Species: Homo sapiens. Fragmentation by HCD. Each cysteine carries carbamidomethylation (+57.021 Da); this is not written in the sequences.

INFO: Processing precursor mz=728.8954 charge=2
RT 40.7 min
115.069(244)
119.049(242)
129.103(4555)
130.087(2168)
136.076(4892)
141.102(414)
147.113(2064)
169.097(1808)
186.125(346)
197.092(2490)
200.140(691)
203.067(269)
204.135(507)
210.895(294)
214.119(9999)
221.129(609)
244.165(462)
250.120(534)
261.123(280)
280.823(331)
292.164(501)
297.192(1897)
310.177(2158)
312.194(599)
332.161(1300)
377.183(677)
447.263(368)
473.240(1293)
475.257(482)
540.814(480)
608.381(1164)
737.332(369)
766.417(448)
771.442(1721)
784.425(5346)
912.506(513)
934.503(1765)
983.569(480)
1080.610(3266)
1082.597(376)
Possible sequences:
1. VNYPAKPTLYYK	high
Modifications: none
Theoretical neutral mass: 1455.7762 Da
Precursor error: +0.0 ppm
Protein: Beta-2-glycoprotein 1 (APOH, P02749)
Position in protein: 216-227
Neutral mass: 1455.776 Da
Residues whose order the peaks leave open: V1-N2, P4-K6, P7-L9
Fragment annotation:
| m/z | ion |
|---|---|
| 129.103 | y1-H2O |
| 130.087 | y1-NH3 |
| 136.076 | imm(Y) |
| 141.102 | int PA-CO |
| 147.113 | y1 |
| 169.097 | int PA |
| 186.125 | a2 |
| 197.092 | b2-NH3 |
| 200.140 | int AK |
| 214.119 | b2 |
| 261.123 | int YP |
| 292.164 | y2-H2O |
| 297.192 | int PAK |
| 310.177 | y2 |
| 312.194 | int PTL |
| 332.161 | int YPA |
| 377.183 | b3 |
| 473.240 | y3 |
| 475.257 | int PTLY |
| 540.814 | y9++ |
| 608.381 | int PAKPTL |
| 766.417 | y6-H2O |
| 784.425 | y6 |
| 1080.610 | y9 |